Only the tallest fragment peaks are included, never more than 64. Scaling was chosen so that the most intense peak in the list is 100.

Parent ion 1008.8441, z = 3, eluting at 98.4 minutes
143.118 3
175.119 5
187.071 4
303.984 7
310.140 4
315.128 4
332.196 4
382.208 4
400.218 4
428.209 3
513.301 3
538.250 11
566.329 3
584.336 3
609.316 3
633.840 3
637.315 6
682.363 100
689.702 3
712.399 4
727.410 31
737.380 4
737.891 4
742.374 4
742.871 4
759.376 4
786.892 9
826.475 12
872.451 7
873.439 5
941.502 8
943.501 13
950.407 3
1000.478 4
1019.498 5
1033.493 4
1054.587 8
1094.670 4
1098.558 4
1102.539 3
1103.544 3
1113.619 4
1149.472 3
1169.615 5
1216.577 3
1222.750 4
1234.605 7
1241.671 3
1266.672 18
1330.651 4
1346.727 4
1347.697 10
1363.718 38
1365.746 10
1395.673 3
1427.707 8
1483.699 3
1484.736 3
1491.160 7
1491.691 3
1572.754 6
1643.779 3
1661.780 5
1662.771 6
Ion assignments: 175.12: y1 +R, 727.41: y6, 826.48: y7 +V, 941.50: y8 +D, 1054.59: y9 +L, 1169.62: y10 +D, 1266.67: y11 +P, 633.84: y11(2+), 1363.72: y12 +P, 682.36: y12(2+), 1427.71: y26(2+), 400.22: b5, 513.30: b6 +L, 584.34: b7 +A, 712.40: b8 +Q, 1019.50: b10 +C[Carbamidomethyl]F, 1661.78: b16, 737.38: y13-H2O(2+), 382.21: b5-H2O, 566.33: b7-H2O, 1216.58: b12-H2O, 1330.65: b13-NH3, 1643.78: b16-H2O, 143.12: a2, 187.07: int. GE, 310.14: int. PPD, 315.13: int. GEQ, 538.25: int. PPDLD, 637.32: int. PPDLDV, 1662.77: b16 isotope
Best hit: LGGTALAQC[Carbamidomethyl]FSQLGEQPPDLDVPENLVR - 0.99
Chemical formula: C131H210N36O44S; Precursor error: +2.7 ppm; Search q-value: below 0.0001; Taxon: Bos taurus; Observed mass: 3023.510 Da; Order not fixed by the main ion series: L1-G2, G3-A5, C9-F10, S11-Q16, P23-V27

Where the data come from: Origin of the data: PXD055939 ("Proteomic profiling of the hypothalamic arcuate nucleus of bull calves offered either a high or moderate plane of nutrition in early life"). The sample was prepared from Bos taurus. Digest: trypsin. Spectra were acquired by HCD fragmentation; the instrument was Q Exactive HF.